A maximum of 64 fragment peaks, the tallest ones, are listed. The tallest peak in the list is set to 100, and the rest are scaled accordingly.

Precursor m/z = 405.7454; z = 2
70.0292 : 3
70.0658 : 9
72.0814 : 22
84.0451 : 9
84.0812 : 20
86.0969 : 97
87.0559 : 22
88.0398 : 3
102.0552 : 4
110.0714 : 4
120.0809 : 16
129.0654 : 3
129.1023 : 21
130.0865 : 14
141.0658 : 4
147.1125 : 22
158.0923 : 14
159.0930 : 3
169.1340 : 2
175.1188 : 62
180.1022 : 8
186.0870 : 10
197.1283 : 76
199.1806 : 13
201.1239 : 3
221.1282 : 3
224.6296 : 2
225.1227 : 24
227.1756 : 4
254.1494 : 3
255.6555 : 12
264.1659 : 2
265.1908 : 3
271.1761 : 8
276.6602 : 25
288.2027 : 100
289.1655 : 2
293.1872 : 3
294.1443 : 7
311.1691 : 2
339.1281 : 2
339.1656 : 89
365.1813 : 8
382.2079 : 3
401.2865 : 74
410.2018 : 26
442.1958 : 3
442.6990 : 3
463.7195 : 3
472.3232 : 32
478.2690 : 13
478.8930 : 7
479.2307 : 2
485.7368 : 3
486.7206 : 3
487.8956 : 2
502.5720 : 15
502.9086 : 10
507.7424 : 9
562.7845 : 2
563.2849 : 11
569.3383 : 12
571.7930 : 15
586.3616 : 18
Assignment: (-17.03)-QLNALLR (very high, 99%)
Mods: cyclisation to pyroglutamate on the N-terminus; Molecular formula: C36H63N11O10; Error: +0.4 ppm; Explained intensity: 68%; Protein match: Aldehyde dehydrogenase (PSYICH_LOCUS11293, A0A9P0CZM6); Residues: 31-37; Protein's organism: Psylliodes chrysocephalus; Neutral mass: 809.476 Da
Explained peaks: y2 288.2027, imm(L/I) 86.0969, b3 339.1656, a2 197.1283, y3 401.2865, y1 175.1188, y4 472.3232, b4 410.2018, b2 225.1227, imm(N) 87.0559, y5 586.3616, y1-17 158.0923, LL-28 internal 199.1806, y5-17 569.3383, NA internal 186.0870, a1 84.0451, y2-17 271.1761, LL internal 227.1756, a4 382.2079, a3 311.1691

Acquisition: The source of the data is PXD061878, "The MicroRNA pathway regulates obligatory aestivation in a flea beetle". Taxon: Psylliodes chrysocephalus. The sample: material: whole body, adult females (pool of 4). For digestion, trypsin was used. Run on Q Exactive, fragmented with HCD.